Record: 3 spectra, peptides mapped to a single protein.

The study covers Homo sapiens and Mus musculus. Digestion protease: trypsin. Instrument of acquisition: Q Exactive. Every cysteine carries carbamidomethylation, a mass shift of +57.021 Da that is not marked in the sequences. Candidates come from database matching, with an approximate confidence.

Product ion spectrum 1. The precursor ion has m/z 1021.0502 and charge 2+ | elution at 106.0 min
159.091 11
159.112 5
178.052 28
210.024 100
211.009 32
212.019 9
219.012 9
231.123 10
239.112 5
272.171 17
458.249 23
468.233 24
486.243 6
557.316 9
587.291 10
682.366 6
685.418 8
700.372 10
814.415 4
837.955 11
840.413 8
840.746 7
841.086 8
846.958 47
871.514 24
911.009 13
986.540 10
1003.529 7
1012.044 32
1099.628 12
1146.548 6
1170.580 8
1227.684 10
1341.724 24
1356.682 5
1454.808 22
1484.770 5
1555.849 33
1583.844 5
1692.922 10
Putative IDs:
  GYKHTLNQIDSVKVWPR (0.99)
Annotation:
ion	m/z
y14²⁺	846.958
y13	1555.849
p-H2O²⁺	1012.044
b4-H2O	468.233
y7	871.514
y11	1341.724
y3	458.249
y12	1454.808
y2	272.171
y15²⁺	911.009
y9	1099.628
immonium W	159.091
y14-H2O²⁺	837.955
b5	587.291
y8	986.540
y14	1692.922
y10	1227.684
b6	700.372
y4	557.316
y5	685.418
b10	1170.580
b4	486.243
b6-H2O	682.366
b14	1583.844
internal HT	239.112
b12	1356.682
b13	1484.770
b7	814.415

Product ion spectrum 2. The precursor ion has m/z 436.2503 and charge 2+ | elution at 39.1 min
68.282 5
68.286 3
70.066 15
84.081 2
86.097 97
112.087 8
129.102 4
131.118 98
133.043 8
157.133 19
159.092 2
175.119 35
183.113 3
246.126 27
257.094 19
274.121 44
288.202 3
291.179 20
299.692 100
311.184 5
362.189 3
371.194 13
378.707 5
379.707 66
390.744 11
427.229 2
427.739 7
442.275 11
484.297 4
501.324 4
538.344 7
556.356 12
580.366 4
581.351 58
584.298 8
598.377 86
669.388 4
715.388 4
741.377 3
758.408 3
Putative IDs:
  LCPGRIR (0.98)
Annotation:
ion	m/z
y5²⁺	299.692
immonium L/I	86.097
y5	598.377
y6²⁺	379.707
y5-NH3	581.351
b2	274.121
y1	175.119
a2	246.126
y5-NH3²⁺	291.179
immonium P	70.066
y6-NH3²⁺	371.194
b5	584.298
immonium R-NH3	112.087
immonium C(cam)	133.043
p-NH3²⁺	427.739
internal PGR	311.184
y4	501.324
y4-NH3	484.297
y2	288.202
y6	758.408
y6-NH3	741.377

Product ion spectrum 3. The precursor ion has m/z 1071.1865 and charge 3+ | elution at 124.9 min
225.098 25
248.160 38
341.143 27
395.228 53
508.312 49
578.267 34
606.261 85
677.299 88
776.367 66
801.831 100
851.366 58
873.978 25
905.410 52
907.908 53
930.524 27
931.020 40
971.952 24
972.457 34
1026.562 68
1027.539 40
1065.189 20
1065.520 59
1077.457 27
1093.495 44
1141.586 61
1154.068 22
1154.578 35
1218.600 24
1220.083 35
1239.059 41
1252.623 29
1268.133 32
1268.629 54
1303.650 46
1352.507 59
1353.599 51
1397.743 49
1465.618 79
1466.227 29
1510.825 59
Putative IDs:
  (pyro)-QQTQHAVEGDCDIHVLKQDGQFSVLFTK (0.99)
Annotation:
ion	m/z
b14²⁺	801.831
b6	677.299
b5	606.261
y9	1026.562
b7	776.367
y10	1141.586
y13	1510.825
p-NH3³⁺	1065.520
b12	1352.507
b15²⁺	851.366
y22²⁺ iso1	1268.629
b16²⁺	907.908
y3	395.228
b8	905.410
y4	508.312
y12	1397.743
y23²⁺	1303.650
b19²⁺	1093.495
y16²⁺ iso1	931.020
y2	248.160
y20²⁺ iso1	1154.578
a5	578.267
b17²⁺ iso1	972.457
y22²⁺	1268.133
y11-NH3	1252.623
b3	341.143
y16²⁺	930.524
b10	1077.457
y15²⁺	873.978
y21²⁺	1218.600
b17²⁺	971.952
y20²⁺	1154.068
p-H2O³⁺	1065.189

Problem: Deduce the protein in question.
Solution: Alpha-2-HS-glycoprotein (AHSG, P12763, Bos taurus).

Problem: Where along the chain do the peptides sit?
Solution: GYKHTLNQIDSVKVWPR (55-71), QQTQHAVEGDCDIHVLKQDGQFSVLFTK (104-131), LCPGRIR (349-355).

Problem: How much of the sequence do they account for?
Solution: A total of 52 of 359 residues (14%).